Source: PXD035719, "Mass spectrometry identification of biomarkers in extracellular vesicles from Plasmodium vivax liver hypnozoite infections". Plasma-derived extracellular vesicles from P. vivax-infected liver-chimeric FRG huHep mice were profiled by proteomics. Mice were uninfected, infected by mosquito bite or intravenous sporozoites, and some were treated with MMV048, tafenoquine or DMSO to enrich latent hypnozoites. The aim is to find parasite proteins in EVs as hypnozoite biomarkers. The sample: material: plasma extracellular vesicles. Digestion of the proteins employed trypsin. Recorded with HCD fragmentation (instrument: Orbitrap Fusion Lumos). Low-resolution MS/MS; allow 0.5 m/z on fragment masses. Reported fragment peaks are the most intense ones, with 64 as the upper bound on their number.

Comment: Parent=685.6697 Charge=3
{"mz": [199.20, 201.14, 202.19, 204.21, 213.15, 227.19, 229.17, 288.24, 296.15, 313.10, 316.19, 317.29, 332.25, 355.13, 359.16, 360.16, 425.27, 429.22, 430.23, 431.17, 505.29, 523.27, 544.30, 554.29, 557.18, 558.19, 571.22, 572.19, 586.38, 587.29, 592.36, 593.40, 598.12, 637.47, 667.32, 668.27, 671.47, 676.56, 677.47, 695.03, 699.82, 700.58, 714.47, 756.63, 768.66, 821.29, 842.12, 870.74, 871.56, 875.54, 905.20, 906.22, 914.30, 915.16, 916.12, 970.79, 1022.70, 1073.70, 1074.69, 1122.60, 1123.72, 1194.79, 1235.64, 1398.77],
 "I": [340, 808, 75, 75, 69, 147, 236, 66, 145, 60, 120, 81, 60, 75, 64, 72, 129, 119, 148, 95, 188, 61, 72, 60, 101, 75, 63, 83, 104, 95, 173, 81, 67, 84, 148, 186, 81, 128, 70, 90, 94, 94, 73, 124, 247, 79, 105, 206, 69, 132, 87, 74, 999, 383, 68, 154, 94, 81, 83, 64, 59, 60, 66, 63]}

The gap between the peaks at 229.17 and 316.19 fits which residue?
The spacing of 87.02 matches serine (S), whose residue mass is 87.03.

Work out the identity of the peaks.
505.29 y4; 592.36 y5 +S; 875.54 y8 +GLI; 1022.70 y9 +F; 637.47 y11^2 +NH; 425.27 y11^3; 695.03 y12^2 +D; 768.66 y13^2 +F; 842.12 y14^2 +F; 870.74 y15^2 +G; 914.30 y16^2 +S; 970.79 y17^2 +L; 229.17 b2 +DL; 316.19 b3 +S; 667.32 b6 +GFF; 905.20 y16-H2O^2; 355.13 b4-H2O; 201.14 a2; 288.24 a3; 593.40 y5+i

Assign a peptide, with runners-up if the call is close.
1. DLSGFFDNHFGLISPNFK, 0.99

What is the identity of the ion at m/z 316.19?
That peak, m/z 316.19, is b3: the first 3 residues (DLS), charge 1+.

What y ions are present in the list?
y4, y5, y8, y9, y11, y12, y13, y14, y15, y16 and y17.

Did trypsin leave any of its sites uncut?
No site was missed.